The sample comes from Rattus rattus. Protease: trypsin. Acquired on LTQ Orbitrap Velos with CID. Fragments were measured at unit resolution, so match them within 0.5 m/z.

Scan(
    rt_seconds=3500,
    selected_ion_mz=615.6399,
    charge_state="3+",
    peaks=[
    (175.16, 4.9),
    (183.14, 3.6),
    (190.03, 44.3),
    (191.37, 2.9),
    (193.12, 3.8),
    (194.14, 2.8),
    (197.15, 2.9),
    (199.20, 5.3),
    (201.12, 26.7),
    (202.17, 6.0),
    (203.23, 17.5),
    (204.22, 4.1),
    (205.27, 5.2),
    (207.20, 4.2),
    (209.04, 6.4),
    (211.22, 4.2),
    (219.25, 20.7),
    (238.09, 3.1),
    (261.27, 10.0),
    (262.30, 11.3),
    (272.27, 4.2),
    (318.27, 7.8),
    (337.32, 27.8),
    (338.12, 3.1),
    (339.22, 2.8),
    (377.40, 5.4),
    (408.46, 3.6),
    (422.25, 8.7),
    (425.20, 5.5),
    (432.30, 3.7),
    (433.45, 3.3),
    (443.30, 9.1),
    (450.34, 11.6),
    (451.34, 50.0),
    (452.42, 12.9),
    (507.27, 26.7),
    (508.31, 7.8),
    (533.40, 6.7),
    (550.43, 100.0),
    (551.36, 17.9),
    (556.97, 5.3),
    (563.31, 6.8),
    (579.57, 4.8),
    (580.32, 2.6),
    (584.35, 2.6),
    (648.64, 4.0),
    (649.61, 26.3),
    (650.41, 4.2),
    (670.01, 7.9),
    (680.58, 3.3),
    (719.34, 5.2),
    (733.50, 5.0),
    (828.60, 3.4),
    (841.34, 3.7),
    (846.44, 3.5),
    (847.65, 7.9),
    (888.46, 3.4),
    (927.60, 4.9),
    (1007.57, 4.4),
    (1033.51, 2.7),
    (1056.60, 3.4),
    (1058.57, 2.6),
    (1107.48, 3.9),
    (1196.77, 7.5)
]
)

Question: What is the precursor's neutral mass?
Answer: The expression (m/z − 1.00728) × 3 evaluates to 1843.898 Da.

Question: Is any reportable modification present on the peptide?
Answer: Yes. Modification entry: acetylation on the N-terminus, oxidation on M1, oxidation on M2 and an iTRAQ 8-plex tag on K14.

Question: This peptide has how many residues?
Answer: A total of 14 residues.

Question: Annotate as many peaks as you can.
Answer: b1 = 190.03 | b2 = 337.32 | a3 = 422.25 | b3-H2O = 432.30 | b3 = 450.34 | y1 = 451.34 | y1 13C = 452.42 | b4 = 507.27 | b4 13C = 508.31 | y2 = 550.43 | y2 13C = 551.36 | y8 2+ = 556.97 | b12 2+ = 648.64 | y3 = 649.61 | y10 2+ = 670.01 | b6 = 733.50 | y13 2+ = 828.60 | b8 = 847.65 | b10 = 1033.51 | b11 = 1196.77

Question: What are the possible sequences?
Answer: (ac)-M(ox)M(ox)LGPEGGEGYVVK(itraq8)
Probability correct: 99%

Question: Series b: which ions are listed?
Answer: b1, b2, b3, b4, b6, b8, b10, b11 and b12.

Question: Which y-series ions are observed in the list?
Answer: y1, y2, y3, y8, y10 and y13.

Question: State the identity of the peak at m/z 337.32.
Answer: At m/z 337.32: b2, corresponding to the first 2 residues (MM), charge 1+.